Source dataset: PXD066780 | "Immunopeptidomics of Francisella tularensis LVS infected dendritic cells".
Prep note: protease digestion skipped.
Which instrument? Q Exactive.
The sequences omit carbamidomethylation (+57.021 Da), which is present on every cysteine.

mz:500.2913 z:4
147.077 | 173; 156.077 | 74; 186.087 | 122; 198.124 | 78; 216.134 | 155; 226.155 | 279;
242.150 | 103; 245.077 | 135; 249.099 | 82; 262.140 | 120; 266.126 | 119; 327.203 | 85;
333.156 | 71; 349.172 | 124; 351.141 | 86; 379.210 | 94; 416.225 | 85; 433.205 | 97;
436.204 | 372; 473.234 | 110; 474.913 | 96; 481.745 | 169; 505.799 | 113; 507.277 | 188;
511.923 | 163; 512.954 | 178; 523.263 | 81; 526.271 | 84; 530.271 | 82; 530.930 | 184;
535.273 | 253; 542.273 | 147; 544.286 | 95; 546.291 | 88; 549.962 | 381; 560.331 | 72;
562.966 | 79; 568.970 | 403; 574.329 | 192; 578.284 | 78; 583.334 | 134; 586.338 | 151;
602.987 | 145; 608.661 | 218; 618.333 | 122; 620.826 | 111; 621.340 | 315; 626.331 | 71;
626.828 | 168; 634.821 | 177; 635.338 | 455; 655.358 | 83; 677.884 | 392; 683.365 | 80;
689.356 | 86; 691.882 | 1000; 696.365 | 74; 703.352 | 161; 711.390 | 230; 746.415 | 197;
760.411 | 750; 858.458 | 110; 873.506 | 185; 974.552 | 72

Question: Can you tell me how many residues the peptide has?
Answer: Residue count: 18.

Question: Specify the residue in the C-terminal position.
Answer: Aspartate, written D.

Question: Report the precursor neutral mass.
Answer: 1997.136 Da, which is the difference m/z − 1.00728 multiplied by 4.

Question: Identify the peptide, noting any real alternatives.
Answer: LQHGSLFLKTPKIVSSKD (confident, 99%)

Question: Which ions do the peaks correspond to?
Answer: 262.14: y2, 349.17: y3, 436.20: y4, 535.27: y5, 873.51: y8, 974.55: y9, 586.34: y16³⁺, 242.15: b2, 379.21: b3, 523.26: b5, 618.33: b6-H2O

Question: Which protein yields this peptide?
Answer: L-lactate dehydrogenase A chain (Ldha, P06151, Mus musculus), residues 65 to 82.

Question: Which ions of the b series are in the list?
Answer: b2, b3 and b5.

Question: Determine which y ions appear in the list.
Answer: y2, y3, y4, y5, y8, y9 and y16.

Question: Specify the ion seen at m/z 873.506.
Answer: At m/z 873.506 the ion is y8, which denotes the last 8 residues (PKIVSSKD), charge 1+.